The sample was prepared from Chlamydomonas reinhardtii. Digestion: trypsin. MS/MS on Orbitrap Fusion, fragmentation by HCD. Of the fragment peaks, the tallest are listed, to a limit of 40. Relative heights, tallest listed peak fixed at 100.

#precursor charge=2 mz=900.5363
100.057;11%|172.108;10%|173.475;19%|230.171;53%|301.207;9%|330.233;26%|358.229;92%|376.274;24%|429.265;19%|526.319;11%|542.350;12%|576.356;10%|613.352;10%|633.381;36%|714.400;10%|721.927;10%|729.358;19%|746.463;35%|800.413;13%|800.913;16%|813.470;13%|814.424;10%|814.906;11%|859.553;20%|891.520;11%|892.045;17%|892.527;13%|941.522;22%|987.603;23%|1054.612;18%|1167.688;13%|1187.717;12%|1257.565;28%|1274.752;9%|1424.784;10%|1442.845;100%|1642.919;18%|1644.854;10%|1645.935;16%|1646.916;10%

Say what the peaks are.
| m/z | ion |
|---|---|
| 1442.845 | y12 |
| 358.229 | b1 |
| 230.171 | cleaved tag |
| 633.381 | y4 |
| 746.463 | y5 |
| 330.233 | a1 |
| 376.274 | y1 |
| 987.603 | y7 |
| 941.522 | b7 |
| 859.553 | y6 |
| 1054.612 | b8 |
| 1167.688 | b9 |
| 813.470 | b6 |
| 1187.717 | y9 |
| 526.319 | b3 |
| 891.520 | p-H2O++ |
| 714.400 | b5 |
| 1424.784 | b12 |
| 576.356 | y3 |
| 613.352 | b4 |
| 721.927 | y12++ |
| 1274.752 | y10 |

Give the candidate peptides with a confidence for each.
(tmt)-QPASTVQILGAEK(tmt)
Reliability: 0.99

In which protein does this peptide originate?
Nop domain-containing protein (CHLRE_10g441400v5, A0A2K3DAI9), residues 310 to 322.